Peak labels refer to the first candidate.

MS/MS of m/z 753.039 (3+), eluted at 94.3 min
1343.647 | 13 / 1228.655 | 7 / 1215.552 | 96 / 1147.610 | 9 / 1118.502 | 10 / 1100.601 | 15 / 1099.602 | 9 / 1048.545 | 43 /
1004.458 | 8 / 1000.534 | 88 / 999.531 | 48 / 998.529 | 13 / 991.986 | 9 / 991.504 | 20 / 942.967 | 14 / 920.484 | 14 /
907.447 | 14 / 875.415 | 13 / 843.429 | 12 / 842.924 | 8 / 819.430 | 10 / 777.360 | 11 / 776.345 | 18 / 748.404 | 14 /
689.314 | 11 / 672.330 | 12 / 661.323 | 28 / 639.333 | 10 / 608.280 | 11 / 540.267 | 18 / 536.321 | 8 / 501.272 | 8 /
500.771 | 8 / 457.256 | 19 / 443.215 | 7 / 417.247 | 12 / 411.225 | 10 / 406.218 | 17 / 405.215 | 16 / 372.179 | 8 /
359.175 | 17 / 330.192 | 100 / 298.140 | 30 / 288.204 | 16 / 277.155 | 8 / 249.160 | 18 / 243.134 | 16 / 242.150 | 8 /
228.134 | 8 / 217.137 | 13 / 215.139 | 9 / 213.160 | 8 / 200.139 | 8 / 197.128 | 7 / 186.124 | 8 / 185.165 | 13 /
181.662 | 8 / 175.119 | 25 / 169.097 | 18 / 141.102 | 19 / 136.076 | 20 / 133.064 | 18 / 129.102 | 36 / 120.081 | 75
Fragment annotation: y1 +R (175.119); y2 +L (288.204); y3 +E (417.247); y5 +ED (661.323); y6 +D (776.345); y7 +V (875.415); y8 +E (1004.458); y9 +N (1118.502); y10 +P (1215.552); y10(2+) (608.280); y11 +K (1343.647); y11(2+) (672.330); y14(2+) +LEV (842.924); y15(2+) +E (907.447); y16(2+) +A (942.967); int. PAE (298.140); int. ELE (372.179); int. PAEL (411.225); int. AELE (443.215); int. PAELE (540.267); int. PAELEV (639.333); imm(F) (120.081); y14(2+) isotope (843.429)
Proposed peptide: GAFPAELEVKPNEVDEDELR
P(correct): 99%
Alternative assignments: none
PTMs: none; Theoretical neutral mass: 2256.0910 Da; Source protein: 2-heptyl-1-hydroxyquinolin-4(1H)-one methyltransferase (Rv3699, O69667); Protein positions: 155-174; Order not shown by the fragments: G1-P4, L7-V9, E16-D17

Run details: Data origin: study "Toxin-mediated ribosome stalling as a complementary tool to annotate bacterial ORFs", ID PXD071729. The biological material was derived from Mycobacterium tuberculosis H37Rv. The peptides result from digestion with trypsin. The data come from Orbitrap Eclipse.